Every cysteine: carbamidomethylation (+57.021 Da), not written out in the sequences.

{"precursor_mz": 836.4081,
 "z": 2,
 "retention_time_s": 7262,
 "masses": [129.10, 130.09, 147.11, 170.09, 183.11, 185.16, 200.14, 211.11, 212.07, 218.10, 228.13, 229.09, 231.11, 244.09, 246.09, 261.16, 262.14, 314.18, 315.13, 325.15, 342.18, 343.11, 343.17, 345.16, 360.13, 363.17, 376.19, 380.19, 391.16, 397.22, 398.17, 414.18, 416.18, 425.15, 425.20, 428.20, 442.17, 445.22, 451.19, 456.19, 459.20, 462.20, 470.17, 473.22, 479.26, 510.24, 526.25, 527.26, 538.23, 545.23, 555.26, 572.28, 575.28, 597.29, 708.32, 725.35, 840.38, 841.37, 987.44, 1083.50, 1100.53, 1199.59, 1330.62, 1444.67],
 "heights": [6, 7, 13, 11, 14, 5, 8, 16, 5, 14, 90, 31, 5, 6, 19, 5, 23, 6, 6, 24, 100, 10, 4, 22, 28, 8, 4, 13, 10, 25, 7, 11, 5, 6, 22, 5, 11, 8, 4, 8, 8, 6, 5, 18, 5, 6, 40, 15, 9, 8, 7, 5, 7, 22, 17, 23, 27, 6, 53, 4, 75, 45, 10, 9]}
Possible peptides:
#1 LNNMVLFDQATYDK, very strong
Mods: none; Formula: C74H114N18O24S; Calculated monoisotopic mass: 1670.7974 Da; Precursor error: +2.5 ppm; Precursor neutral mass: 1670.802 Da; Stretches of unproven order: L1-N2
Peak labels: 147.11: y_1 | 262.14: y_2 | 425.20: y_3 | 526.25: y_4 | 597.29: y_5 | 725.35: y_6 | 840.38: y_7 | 987.44: y_8 | 1100.53: y_9 | 1199.59: y_10 | 1444.67: y_12 | 228.13: b_2 | 342.18: b_3 | 473.22: b_4 | 572.28: b_5 | 129.10: y_1-18 | 130.09: y_1-17 | 708.32: y_6-17 | 1083.50: y_9-17 | 211.11: b_2-17 | 325.15: b_3-17 | 456.19: b_4-17 | 555.26: b_5-17 | 200.14: a_2 | 314.18: a_3 | 445.22: a_4 | 218.10: internal NM-28 | 229.09: internal NN | 244.09: internal DQ | 246.09: internal NM | 261.16: internal LF | 315.13: internal DQA | 345.16: internal NMV | 360.13: internal NNM | 376.19: internal LFD | 391.16: internal FDQ | 416.18: internal DQAT | 459.20: internal NNMV | 462.20: internal FDQA

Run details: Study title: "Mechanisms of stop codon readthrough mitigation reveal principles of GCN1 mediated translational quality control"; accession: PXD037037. Species in the dataset: Caenorhabditis elegans and Homo sapiens. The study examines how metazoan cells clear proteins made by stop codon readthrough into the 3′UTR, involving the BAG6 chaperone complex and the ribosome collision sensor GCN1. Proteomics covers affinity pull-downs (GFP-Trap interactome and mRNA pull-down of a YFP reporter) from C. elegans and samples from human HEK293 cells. Digestion: trypsin. Which instrument and fragmentation? Q Exactive HF and HCD.